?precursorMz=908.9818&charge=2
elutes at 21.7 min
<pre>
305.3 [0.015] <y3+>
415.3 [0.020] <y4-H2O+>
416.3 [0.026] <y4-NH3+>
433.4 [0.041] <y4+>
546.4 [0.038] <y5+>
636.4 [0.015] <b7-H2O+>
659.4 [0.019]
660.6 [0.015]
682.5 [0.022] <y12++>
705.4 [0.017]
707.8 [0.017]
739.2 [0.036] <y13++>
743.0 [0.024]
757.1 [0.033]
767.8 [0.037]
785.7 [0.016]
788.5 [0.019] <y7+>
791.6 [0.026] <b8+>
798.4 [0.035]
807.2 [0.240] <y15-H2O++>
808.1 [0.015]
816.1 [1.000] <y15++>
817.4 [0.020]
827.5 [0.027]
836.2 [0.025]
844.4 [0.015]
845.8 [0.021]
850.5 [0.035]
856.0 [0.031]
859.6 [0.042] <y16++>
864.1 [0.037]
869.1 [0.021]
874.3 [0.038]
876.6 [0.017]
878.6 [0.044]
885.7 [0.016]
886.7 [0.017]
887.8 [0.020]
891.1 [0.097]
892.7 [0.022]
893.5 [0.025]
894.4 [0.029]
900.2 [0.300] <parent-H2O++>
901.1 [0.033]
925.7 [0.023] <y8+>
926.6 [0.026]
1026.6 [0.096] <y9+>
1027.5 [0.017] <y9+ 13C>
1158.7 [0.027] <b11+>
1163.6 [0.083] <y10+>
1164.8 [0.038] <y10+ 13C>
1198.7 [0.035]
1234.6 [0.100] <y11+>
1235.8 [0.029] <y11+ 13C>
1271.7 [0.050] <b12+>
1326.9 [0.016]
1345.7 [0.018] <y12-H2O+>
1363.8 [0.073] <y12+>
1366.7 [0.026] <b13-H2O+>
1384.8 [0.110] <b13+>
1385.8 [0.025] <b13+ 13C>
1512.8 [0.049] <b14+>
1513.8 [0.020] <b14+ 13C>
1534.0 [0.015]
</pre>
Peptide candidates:
* VSPGIEAHTHELIQTGK | firm
Modified residues: none
Formula: C79H129N23O26
Calculated mass: 1815.9479 Da
Explained intensity: 74%
Bond coverage: 13 of 16
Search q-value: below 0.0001
Precursor neutral mass: 1815.949 Da
Residues the ladder does not order: P3-G4, T15-K17

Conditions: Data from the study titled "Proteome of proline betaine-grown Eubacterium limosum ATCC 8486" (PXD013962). The sample derives from Eubacterium limosum. Recorded for this sample: strain: ATCC 8486; material: cells; medium: defined medium with 50 mM proline betaine; treatment: growth substrate proline betaine. Peptides were generated by digestion with trypsin. Mass spectrometer: Orbitrap Fusion. Expect fragment mass errors of up to 0.5 m/z.